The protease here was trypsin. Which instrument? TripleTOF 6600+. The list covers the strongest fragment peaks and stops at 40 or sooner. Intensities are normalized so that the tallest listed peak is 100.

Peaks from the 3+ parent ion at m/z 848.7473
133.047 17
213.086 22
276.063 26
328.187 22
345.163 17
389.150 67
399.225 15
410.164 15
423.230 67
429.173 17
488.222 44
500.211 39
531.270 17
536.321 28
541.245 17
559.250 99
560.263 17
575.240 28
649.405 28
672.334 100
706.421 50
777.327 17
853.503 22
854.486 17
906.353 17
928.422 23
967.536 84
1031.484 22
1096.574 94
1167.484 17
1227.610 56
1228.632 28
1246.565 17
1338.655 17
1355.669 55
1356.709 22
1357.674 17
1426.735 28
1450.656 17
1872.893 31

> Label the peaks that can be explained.
  423.230 y3
  536.321 y4
  649.405 y5
  706.421 y6
  853.503 y7
  967.536 y8
  1096.574 y9
  1227.610 y10
  1355.669 y12
  1426.735 y13
  1872.893 y17
  276.063 b2
  389.150 b3
  488.222 b4
  559.250 b5
  672.334 b6
  1031.484 b9
  1246.565 b12
  1338.655 y12-NH3
  928.422 y17-NH3 2+
  541.245 b5-H2O
  213.086 internal-PD
  328.187 internal-DLV
  399.225 internal-DLVA
  575.240 internal-PDFSAG

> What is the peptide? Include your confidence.
C[Carbamidomethyl]DLVAIPDFSAGAMENFGLITFR, probability 0.99

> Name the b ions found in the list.
b2, b3, b4, b5, b6, b9 and b12.

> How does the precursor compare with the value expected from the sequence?
Against the calculated m/z of 848.7469, the error is +0.5 ppm.

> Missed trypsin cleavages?
There are none.